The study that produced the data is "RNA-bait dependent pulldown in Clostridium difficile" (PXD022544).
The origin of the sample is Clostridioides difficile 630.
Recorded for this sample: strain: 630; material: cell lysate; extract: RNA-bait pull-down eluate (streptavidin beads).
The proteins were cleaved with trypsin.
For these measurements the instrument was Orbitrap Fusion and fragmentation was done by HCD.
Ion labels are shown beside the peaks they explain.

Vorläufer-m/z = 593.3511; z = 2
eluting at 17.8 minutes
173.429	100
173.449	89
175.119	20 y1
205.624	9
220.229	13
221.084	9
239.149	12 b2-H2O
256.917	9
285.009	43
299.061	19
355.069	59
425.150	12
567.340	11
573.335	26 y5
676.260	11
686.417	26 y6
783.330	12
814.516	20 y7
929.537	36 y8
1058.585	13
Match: KQDKIEVVAR, confident, 99%
PTMs: none; Molecular formula: C51H92N16O16; Precursor error: -0.1 ppm; Cleavages seen: 5 of 9; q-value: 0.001; Source protein: Fic family protein (CD630_15420, Q18C64); Species: Clostridioides difficile